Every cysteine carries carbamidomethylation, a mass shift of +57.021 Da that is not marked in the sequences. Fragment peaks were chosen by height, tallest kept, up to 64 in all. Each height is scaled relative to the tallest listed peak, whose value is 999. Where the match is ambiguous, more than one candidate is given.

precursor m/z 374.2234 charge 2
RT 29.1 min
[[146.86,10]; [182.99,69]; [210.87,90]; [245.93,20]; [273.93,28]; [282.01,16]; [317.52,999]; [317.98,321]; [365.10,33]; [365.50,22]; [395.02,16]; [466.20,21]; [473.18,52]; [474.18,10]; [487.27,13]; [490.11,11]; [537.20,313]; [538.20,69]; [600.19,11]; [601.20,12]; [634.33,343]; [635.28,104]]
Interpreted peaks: 317.52 = y6(2+), 634.33 = y6, 537.20 = y5, 635.28 = y6 M+1, 210.87 = b2, 538.20 = y5 M+1, 182.99 = a2, 365.10 = parent-H2O(2+), 466.20 = y4, 601.20 = b6
Candidate: LPAATFK (0.98)
PTMs: none
Molecular formula: C36H58N8O9
Theoretical neutral mass: 746.4327 Da
Matched intensity: 79%
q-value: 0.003
Neutral mass: 746.432 Da
Order not shown by the fragments: A4-F6

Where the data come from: organism=Rhizobium cf. leguminosarum. Sample details: material: whole cell lysate; treatment: sulfoquinovose. Proteins were cut into peptides with trypsin. Fragmentation by CID; spectra measured on LTQ Orbitrap Elite. Fragments were measured at unit resolution, so match them within 0.5 m/z.